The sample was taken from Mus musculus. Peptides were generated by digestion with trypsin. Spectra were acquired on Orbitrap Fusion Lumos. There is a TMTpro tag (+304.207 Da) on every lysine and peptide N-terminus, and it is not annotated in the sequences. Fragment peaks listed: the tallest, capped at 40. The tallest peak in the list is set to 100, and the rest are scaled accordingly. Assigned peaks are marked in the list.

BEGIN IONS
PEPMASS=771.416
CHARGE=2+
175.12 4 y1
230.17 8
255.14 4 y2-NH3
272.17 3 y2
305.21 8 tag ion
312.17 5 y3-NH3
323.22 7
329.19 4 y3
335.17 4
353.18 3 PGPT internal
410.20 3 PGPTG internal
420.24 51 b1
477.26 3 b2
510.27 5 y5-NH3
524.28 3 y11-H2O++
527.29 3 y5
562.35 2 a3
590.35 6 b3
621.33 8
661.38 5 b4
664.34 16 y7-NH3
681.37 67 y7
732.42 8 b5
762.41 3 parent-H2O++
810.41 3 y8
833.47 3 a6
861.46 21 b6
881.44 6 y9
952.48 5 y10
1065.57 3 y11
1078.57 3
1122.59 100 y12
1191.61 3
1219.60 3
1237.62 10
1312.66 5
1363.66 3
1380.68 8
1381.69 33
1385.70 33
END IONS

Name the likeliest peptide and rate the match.
N(+0.98)GLAAEPGPTGPR
Match confidence: 99%
Next best: none found

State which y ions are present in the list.
y1, y2, y3, y5, y7, y8, y9, y10, y11 and y12.

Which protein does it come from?
Sphingosine-1-phosphate phosphatase 1 (Sgpp1, Q9JI99), residues 80 to 92.

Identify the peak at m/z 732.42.
Ion: b5. m/z: 732.42. Corresponds to the first 5 residues (NGLAA), charge 1+.

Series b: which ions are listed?
b1, b2, b3, b4, b5 and b6.